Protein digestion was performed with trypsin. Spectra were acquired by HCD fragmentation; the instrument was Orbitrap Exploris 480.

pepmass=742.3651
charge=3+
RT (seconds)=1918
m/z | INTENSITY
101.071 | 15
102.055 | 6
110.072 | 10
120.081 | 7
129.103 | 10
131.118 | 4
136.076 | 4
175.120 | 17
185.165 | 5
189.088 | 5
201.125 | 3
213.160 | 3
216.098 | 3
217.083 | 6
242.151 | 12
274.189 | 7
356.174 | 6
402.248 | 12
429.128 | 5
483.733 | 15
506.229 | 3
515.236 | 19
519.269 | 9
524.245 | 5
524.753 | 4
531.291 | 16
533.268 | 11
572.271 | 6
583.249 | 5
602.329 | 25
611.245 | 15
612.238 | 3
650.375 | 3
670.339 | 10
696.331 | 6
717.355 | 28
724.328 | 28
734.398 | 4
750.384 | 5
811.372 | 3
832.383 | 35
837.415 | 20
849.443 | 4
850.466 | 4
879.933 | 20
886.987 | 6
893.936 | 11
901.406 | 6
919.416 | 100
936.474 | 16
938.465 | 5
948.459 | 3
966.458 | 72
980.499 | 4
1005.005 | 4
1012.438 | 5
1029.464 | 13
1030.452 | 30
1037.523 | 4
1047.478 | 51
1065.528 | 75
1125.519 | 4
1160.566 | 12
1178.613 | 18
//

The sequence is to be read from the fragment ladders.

The precursor, m/z 742.3651 with charge state 3+, has neutral mass 2224.073 Da.

y series, reading in from the C-terminus, initial value water plus a proton (19.018):
y1 175.120: +156.102 = R
y2 274.189: +99.069 = V
y3 402.248: +128.059 = Q
y4 531.291: +129.043 = E
y5 602.329: +71.038 = A
y6 717.355: +115.026 = D
y7 832.383: +115.028 = D
y8 919.416: +87.033 = S
y9 1047.478: +128.062 = Q
y10 1160.566: +113.088 = L/I
Taking the last y ion from MH+ leaves 1064.51 = a gap (residues unknown)

b series read N-terminus first; origin at a proton (1.007):
b2 217.083: +216.076 = a mass that would fit C + L/I, or D + T, or E + S
b? 611.245: +394.162 = a gap (residues unknown)
b? 724.328: +113.083 = L/I
b? 837.415: +113.087 = L/I
b? 966.458: +129.043 = E
b? 1065.528: +99.070 = V
b? 1178.613: +113.085 = L/I

What the steps support is {216.076}{394.162}LLEVLQSDDAEQVR; they leave the rest open. Read L as L or I.

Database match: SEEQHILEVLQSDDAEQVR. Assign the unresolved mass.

216.076 = SE (calculated 216.075)
394.162 = EQH (calculated 394.160)
Its calculated mass is 2224.061 Da, and the precursor gives 2224.073.

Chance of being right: 99%
Fragment annotation:
mz,ion
101.071,Imm-Q
102.055,Imm-E
110.072,Imm-H
175.120,y1
185.165,VL-CO internal
189.088,a2
213.160,VL internal
216.098,QS internal
217.083,b2
242.151,LQ internal
274.189,y2
402.248,y3
483.733,b8++
515.236,y9-H2O++
524.245,y9++
524.753,b9-NH3++
531.291,y4
533.268,b9++
572.271,y10-NH3++
583.249,a5
602.329,y5
611.245,b5
670.339,y17+++
696.331,a6
717.355,y6
724.328,b6
832.383,y7
837.415,b7
901.406,y8-H2O
919.416,y8
938.465,a8
966.458,b8
1005.005,y17++
1029.464,y9-H2O
1030.452,y9-NH3
1047.478,y9
1065.528,b9
1160.566,y10
1178.613,b10